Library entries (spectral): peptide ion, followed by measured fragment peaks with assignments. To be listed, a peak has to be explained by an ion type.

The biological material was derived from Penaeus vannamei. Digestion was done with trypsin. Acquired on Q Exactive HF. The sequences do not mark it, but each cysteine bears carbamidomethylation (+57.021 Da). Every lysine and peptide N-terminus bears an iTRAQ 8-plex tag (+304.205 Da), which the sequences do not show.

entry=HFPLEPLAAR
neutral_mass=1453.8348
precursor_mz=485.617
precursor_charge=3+
110.071 59% = imm H, 175.119 29% = y1+, 183.149 55% = internal PL-CO, 211.144 35% = internal PL, 221.636 59% = b1++
264.167 9% = y5++, 282.182 8% = internal PLA, 295.170 28% = b2++, 300.165 5% = y3-NH3+, 317.196 9% = y3+
340.186 17% = internal PLE, 343.695 11% = b3++, 353.217 4% = internal PLAA, 400.235 5% = b4++, 414.270 31% = a1+
430.276 9% = y4+, 433.760 7% = y8++, 442.264 99% = b1+, 510.304 9% = y5-NH3+, 527.329 100% = y5+
561.337 18% = a2+, 589.332 23% = b2+, 638.361 8% = y6-H2O+, 656.373 35% = y6+, 769.457 24% = y7+
866.509 48% = y8+
Posterior probability: 99%

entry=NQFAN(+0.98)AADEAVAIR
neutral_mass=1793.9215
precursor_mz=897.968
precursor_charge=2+
175.118 92% = y1+, 342.215 18% = y3-NH3+, 419.250 99% = b1+, 519.319 17% = a2+, 529.347 20% = y5+
547.315 31% = b2+, 658.389 60% = y6+, 694.379 34% = b3+, 765.422 27% = b4+, 880.446 56% = b5+
889.457 22% = parent-NH3++, 915.489 100% = y9+, 1030.526 39% = y10+, 1490.724 35% = b12-NH3+
Posterior probability: 99%

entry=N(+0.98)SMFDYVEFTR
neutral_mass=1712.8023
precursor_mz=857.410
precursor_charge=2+
136.076 17% = imm Y, 158.092 5% = y1-NH3+, 175.119 26% = y1+, 259.139 7% = y2-NH3+, 276.165 5% = y2+
406.206 4% = y3-NH3+, 420.237 100% = b1+, 423.234 20% = y3+, 507.273 7% = b2+, 552.277 6% = y4+
638.307 4% = b3+, 814.409 52% = y6+, 848.401 7% = parent-H2O++, 900.406 18% = b5+, 929.432 5% = y7+
1063.465 9% = b6+, 1076.497 7% = y8+, 1207.531 5% = y9+, 1291.569 5% = b8+, 1294.577 57% = y10+
Posterior probability: 99%